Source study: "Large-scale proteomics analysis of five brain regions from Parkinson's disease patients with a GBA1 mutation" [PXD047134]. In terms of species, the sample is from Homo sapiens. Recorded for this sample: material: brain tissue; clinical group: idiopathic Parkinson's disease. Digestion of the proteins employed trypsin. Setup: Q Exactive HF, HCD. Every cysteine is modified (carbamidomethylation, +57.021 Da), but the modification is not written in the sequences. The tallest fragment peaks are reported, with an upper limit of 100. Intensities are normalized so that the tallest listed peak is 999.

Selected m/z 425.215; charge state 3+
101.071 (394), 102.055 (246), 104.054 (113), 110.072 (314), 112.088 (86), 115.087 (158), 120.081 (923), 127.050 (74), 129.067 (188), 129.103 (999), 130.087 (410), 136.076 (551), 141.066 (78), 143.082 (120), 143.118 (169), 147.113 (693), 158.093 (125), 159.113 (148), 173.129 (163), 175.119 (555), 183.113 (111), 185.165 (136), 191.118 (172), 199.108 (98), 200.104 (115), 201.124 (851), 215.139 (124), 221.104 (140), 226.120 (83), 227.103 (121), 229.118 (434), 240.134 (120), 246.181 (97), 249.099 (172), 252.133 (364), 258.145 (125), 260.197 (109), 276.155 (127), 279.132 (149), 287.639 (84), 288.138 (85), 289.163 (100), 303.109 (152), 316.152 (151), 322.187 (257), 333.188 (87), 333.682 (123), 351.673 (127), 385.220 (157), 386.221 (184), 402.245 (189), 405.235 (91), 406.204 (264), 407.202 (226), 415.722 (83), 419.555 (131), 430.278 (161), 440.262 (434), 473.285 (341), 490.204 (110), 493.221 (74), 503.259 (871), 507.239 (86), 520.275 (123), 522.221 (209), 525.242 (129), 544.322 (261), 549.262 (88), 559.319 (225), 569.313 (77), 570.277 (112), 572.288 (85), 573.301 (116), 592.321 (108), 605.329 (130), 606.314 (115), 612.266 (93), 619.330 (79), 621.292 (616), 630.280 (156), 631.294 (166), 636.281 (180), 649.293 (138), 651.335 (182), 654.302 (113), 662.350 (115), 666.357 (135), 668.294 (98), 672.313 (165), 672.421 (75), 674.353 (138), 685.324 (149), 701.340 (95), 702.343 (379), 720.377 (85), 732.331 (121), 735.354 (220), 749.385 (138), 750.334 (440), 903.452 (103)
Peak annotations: 101.071 -> a1, 110.072 -> imm H, 112.088 -> imm R-NH3, 120.081 -> imm F, 158.093 -> y1-NH3, 175.119 -> y1, 249.099 -> b2-NH3, 252.133 -> y5++, 406.204 -> y4, 503.259 -> y5, 525.242 -> b5, 654.302 -> b6-H2O, 672.313 -> b6
Suggested sequence: QHTSAFVPSSGR
P(correct): 0.90
PTMs: none; Chemical formula: C54H84N18O18; Monoisotopic mass: 1272.6211 Da; Intensity explained: 22%; Bonds covered: 5 of 11; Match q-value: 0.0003; Protein: Probable E3 ubiquitin-protein ligase HERC4 (HERC4, Q5GLZ8); Measured neutral mass: 1272.623 Da; Stretches of unproven order: Q1-A5, S9-G11